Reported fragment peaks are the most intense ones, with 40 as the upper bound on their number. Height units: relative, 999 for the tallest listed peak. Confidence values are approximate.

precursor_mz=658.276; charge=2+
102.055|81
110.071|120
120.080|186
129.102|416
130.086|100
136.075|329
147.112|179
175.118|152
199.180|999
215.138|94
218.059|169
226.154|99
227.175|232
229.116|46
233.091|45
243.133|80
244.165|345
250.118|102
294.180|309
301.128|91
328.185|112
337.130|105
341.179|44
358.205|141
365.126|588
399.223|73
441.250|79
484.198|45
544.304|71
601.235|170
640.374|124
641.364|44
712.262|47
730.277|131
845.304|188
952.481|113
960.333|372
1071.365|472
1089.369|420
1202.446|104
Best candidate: IIEDDEY[Phospho]NPK
ID confidence: very high
Competing matches: nothing close
PTMs: phosphorylation on Y7
Theoretical neutral mass: 1314.5381 Da
Bond coverage: 9 of 9
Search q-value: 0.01
From protein: Tyrosine-protein kinase (MEDL_6393, A0A8S3Q462)
Location: 402-411
Residues the ladder does not order: none
Marked peaks:
102.055|81 [imm(E)]
110.071|120 [?]
120.080|186 [?]
129.102|416 [y1-H2O]
130.086|100 [y1-NH3]
136.075|329 [imm(Y)]
147.112|179 [y1]
175.118|152 [?]
199.180|999 [a2]
215.138|94 [internal IE-CO]
218.059|169 [?]
226.154|99 [y2-H2O]
227.175|232 [b2]
229.116|46 [?]
233.091|45 [?]
243.133|80 [internal IE]
244.165|345 [y2]
250.118|102 [?]
294.180|309 [?]
301.128|91 [?]
328.185|112 [?]
337.130|105 [?]
341.179|44 [y3-NH3]
358.205|141 [y3]
365.126|588 [?]
399.223|73 [?]
441.250|79 [?]
484.198|45 [?]
544.304|71 [?]
601.235|170 [y4]
640.374|124 [?]
641.364|44 [?]
712.262|47 [y5-H2O]
730.277|131 [y5]
845.304|188 [y6]
952.481|113 [?]
960.333|372 [y7]
1071.365|472 [y8-H2O]
1089.369|420 [y8]
1202.446|104 [y9]

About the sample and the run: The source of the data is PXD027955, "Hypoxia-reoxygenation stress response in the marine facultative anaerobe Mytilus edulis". Taxonomy: Mytilus edulis. Recorded for this sample: material: digestive gland mitochondria; extract: phosphoprotein enrichment; treatment: normoxic control. Protein digestion was performed with trypsin. Instrument of acquisition: Q Exactive.